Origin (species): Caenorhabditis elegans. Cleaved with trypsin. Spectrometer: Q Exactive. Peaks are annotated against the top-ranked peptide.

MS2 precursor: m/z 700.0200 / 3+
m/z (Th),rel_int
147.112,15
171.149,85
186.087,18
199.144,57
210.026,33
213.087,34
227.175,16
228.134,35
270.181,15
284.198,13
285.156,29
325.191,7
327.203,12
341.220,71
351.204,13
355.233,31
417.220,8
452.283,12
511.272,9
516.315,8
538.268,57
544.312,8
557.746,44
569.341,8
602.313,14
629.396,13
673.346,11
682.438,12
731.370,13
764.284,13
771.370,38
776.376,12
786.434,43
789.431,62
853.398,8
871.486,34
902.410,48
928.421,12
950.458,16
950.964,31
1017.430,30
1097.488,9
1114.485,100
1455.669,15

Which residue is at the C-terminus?
Lysine (K).

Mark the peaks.
y1+ +K: 147.11
y3+ +GF: 351.20
y7+: 771.37
y8+ +M: 902.41
y9+ +D: 1017.43
y10+ +P: 1114.49
y10++: 557.75
y13+ +VEI: 1455.67
y18++: 950.46
b2+ +VV: 199.14
b3+ +A: 270.18
b9+: 871.49
a2+: 171.15
internal PD: 213.09
y18++ iso1: 950.96

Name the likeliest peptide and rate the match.
VVASTGKVEIPDMASFDGFK
Assignment confidence: 99%

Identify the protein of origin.
ATP-dependent RNA helicase glh-4 (glh-4, O76743), residues 722 to 741.

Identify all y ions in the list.
y1, y3, y7, y8, y9, y10, y13 and y18.

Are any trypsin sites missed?
The enzyme failed to cut after K7, giving a count of 1.

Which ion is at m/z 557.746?
For m/z 557.746, the assignment is y10++: the last 10 residues (PDMASFDGFK), charge 2+.